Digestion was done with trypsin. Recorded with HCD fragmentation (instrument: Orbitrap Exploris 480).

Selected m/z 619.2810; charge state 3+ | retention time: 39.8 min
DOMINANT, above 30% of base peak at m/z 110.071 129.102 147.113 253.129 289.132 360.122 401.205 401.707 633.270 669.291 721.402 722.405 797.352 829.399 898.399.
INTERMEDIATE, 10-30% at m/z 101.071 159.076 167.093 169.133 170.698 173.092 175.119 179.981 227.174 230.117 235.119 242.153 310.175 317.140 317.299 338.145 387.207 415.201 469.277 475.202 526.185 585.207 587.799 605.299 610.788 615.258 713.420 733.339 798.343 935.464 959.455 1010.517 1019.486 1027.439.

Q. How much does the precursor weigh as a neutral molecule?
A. Neutral mass: 1854.821 Da; formula: (m/z − 1.00728) × 3.

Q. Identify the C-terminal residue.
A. That is lysine (K).

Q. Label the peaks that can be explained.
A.
* 147.113 = y1 +K
* 310.175 = y2 +Y
* 669.291 = y5 +PM(ox)D
* 797.352 = y7 +GA
* 898.399 = y8 +T
* 1027.439 = y9 +E
* 338.145 = b3 +AEH
* 475.202 = b4 +H
* 633.270 = b6 +TG
* 317.140 = b6++
* 829.399 = b8 +PV
* 415.201 = b8++
* 129.102 = y1-H2O
* 615.258 = b6-H2O
* 173.092 = a2
* 360.122 = int PM(ox)D
* 110.071 = imm(H)

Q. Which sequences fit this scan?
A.
1. AEHHTGPVETGAPM(ox)DYK (confidence 0.99)

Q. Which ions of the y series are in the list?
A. y1, y2, y5, y7, y8 and y9.

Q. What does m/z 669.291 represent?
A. That peak, m/z 669.291, is y5: the last 5 residues (PMDYK), charge 1+.

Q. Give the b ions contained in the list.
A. b3, b4, b6 and b8.

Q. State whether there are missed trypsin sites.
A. No missed sites.